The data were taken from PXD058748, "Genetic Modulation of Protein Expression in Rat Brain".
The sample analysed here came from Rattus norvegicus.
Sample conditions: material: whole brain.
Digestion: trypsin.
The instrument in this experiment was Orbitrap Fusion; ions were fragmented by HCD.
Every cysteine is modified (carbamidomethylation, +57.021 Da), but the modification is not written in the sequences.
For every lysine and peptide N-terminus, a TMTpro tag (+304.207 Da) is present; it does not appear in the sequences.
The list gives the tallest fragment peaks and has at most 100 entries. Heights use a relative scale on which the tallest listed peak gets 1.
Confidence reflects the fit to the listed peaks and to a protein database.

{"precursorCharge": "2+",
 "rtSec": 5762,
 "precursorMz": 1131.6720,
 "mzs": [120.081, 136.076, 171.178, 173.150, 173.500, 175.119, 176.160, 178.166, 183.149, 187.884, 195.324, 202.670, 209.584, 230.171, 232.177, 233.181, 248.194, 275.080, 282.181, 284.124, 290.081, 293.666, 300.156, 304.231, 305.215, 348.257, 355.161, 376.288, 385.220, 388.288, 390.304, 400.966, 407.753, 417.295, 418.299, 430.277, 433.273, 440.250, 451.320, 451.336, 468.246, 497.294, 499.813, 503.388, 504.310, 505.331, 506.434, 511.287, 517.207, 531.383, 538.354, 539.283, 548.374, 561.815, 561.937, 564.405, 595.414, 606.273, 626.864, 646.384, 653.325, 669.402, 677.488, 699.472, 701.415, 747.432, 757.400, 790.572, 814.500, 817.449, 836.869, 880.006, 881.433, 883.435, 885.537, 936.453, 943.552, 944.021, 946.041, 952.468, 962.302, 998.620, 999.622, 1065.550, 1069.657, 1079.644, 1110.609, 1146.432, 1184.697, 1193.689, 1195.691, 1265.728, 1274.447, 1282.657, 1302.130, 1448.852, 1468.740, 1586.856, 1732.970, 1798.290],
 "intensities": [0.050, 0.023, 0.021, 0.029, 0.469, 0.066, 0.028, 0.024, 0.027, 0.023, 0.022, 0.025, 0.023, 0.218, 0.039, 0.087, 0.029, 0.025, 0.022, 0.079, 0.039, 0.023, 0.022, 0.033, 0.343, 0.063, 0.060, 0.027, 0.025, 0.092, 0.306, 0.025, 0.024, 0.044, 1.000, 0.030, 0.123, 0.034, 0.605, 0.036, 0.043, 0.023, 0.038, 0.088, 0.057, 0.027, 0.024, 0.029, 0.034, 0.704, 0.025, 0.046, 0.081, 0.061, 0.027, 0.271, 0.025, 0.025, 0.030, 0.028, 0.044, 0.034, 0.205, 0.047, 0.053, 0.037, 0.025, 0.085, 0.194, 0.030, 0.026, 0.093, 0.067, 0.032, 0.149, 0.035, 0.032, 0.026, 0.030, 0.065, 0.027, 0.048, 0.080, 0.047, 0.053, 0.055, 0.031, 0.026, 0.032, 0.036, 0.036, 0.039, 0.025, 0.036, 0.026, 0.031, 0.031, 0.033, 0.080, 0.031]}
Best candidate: LLPADALANCELLLK (firm)
Mods: only the fixed ones
Monoisotopic mass: 2261.3314 Da
Error: -0.9 ppm
Bond coverage: 12 of 14
From protein: TBC1 domain family member 4 (Tbc1d4, D3ZGN0)
Location: 1278-1292
Measured neutral mass: 2261.329 Da
Residues the ladder does not order: P3-A4, C10-E11
Fragment assignments: 275.080 is internal NC, 282.181 is internal LPA, 284.124 is internal PAD, 290.081 is internal CE, 300.156 is internal DAL, 305.215 is intact tag, 355.161 is internal PADA, 390.304 is a1, 418.299 is b1, 451.320 is y1, 468.246 is internal PADAL, 503.388 is a2, 517.207 is internal NCEL, 531.383 is b2, 539.283 is internal PADALA, 564.405 is y2, 677.488 is y3, 699.472 is b4, 790.572 is y4, 814.500 is b5, 885.537 is b6, 998.620 is b7, 1069.657 is b8, 1079.644 is y6, 1193.689 is y7, 1448.852 is y10